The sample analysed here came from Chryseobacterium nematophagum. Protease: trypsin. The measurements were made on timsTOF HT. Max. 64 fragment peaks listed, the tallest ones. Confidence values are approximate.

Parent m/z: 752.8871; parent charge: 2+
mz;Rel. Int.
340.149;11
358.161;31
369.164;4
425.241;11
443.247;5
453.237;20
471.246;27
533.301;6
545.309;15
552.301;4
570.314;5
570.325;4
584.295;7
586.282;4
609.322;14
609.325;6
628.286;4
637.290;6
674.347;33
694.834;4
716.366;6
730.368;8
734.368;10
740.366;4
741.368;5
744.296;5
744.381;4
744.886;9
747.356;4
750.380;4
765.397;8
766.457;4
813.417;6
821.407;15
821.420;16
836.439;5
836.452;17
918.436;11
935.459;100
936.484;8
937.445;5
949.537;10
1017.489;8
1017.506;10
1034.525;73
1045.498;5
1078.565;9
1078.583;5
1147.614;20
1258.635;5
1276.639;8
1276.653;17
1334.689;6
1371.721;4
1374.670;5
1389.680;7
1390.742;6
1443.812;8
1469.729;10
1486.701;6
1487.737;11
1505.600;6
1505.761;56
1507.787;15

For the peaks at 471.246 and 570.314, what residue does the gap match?
Observed difference: 99.068. Matching residue: valine (V). Residue mass: 99.068.

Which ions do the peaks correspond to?
- y_8, 935.459
- y_9, 1034.525
- y_6, 674.347
- b_3, 358.161
- b_4, 471.246
- b_4-H2O, 453.237
- y_10, 1147.614
- y_11, 1276.653
- y_7, 821.420
- y_5, 545.309
- y_8-NH3, 918.436
- b_3-H2O, 340.149
- y_9-NH3, 1017.506
- b_7-H2O, 813.417
- b_5, 570.314
- y_11-H2O, 1258.635
- b_5-H2O, 552.301

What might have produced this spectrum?
EVEIVNFENGNIK
Match confidence: near certain, 99%
Next best: none close
Probably co-isolated: GNQQEINLSFVEK [z=2] - y_5 609.325, y_7 836.452, y_8 949.537, y_9 1078.583, y_11 1334.689